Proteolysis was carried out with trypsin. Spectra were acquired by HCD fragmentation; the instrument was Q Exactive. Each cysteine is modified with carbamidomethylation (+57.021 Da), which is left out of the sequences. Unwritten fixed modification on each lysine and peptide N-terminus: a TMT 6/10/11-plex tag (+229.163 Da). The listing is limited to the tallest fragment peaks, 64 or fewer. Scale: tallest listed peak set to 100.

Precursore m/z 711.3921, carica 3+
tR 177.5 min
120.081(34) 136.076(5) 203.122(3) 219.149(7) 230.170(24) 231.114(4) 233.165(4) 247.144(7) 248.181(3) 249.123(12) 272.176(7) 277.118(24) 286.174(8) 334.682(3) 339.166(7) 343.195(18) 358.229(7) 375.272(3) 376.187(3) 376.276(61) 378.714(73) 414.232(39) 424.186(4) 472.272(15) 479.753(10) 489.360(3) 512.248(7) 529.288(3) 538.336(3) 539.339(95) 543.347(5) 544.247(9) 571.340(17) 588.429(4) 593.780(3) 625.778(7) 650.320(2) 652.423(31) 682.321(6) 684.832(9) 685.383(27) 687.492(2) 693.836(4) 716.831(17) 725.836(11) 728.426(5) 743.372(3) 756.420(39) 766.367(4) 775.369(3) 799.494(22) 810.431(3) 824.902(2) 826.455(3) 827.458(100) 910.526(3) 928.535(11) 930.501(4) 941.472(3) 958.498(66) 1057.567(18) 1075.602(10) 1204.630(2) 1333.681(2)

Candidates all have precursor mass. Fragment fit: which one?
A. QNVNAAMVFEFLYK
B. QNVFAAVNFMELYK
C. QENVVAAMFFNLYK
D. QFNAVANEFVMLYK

The answer is A. b and y ions matched: 16 for A, 6 for B, 4 for C and 4 for D.

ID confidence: 0.99
Matched peaks:
| m/z | ion |
|---|---|
| 376.276 | y(1) |
| 539.339 | y(2) |
| 652.423 | y(3) |
| 799.494 | y(4) |
| 928.535 | y(5) |
| 1075.602 | y(6) |
| 358.229 | b(1) |
| 472.272 | b(2) |
| 571.340 | b(3) |
| 685.383 | b(4) |
| 756.420 | b(5) |
| 827.458 | b(6) |
| 958.498 | b(7) |
| 1057.567 | b(8) |
| 1204.630 | b(9) |
| 1333.681 | b(10) |
| 910.526 | y(5)-18 |
| 810.431 | b(6)-17 |
| 941.472 | b(7)-17 |
| 543.347 | a(3) |
| 728.426 | a(5) |
| 930.501 | a(7) |
| 203.122 | internal-MV-28 |
| 219.149 | internal-VF-28 |
| 231.114 | internal-MV |
| 247.144 | internal-VF |
| 249.123 | internal-FE-28 |
| 277.118 | internal-FE |
| 376.187 | internal-VFE |
| 424.186 | internal-FEF |
| 120.081 | F immonium |
| 136.076 | Y immonium |
| 230.170 | cleaved tag |